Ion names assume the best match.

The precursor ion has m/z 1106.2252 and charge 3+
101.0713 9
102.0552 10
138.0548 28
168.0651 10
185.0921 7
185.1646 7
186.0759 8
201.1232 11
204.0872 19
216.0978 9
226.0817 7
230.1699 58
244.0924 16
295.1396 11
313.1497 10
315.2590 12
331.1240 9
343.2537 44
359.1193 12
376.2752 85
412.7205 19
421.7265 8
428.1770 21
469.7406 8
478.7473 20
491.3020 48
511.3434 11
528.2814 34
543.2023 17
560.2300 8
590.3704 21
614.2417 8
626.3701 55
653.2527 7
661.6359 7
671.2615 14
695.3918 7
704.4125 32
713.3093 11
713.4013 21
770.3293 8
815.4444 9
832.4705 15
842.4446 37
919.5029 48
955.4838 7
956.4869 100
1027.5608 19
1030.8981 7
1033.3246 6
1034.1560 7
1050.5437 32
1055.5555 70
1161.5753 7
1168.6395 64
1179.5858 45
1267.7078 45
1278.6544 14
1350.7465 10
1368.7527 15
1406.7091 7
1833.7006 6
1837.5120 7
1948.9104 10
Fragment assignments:
y1: 376.2752
y2: 491.3020
y3: 590.3704
y4: 704.4125
y5: 832.4705
y6: 919.5029
y7: 1050.5437
y8: 1179.5858
y9: 1278.6544
y10: 1406.7091
y15: 1948.9104
b1: 343.2537
b3: 511.3434
b4: 626.3701
b5: 713.4013
b6: 842.4446
b7: 956.4869
b8: 1055.5555
b9: 1168.6395
b10: 1267.7078
b11: 1368.7527
y5-NH3: 815.4444
y8-H2O: 1161.5753
b5-H2O: 695.3918
b11-H2O: 1350.7465
a1: 315.2590
a8: 1027.5608
PS internal: 185.0921
VT internal: 201.1232
SQ internal: 216.0978
EN-H2O internal: 226.0817
EN internal: 244.0924
PSQ-H2O internal: 295.1396
PSQ internal: 313.1497
SEN internal: 331.1240
QDD internal: 359.1193
PSQD internal: 428.1770
PSQDD internal: 543.2023
PADSEN internal: 614.2417
PSQDDQ internal: 671.2615
Q immonium: 101.0713
E immonium: 102.0552
cleaved tag: 230.1699
Sequence: (tmt)-LPADSENVLVTPSQDDQVEMSQNVDK(tmt)
How sure: very high
Formula: C134[13C]8H232N34[15N]2O52S | Precursor error: -0.3 ppm | Matched intensity: 82% | Bond coverage: 20 of 25 | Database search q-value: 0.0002 | Neutral mass: 3315.654 Da

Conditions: Sample origin: Mus musculus. Recorded for this sample: material: primary lung fibroblasts; tmt channels: control, hypoosmotic, hyperosmotic, low temperature, high temperature (duplicates) mixed in one run. Proteolysis: trypsin. The fragmentation method was HCD, and the measurements were made on Q Exactive.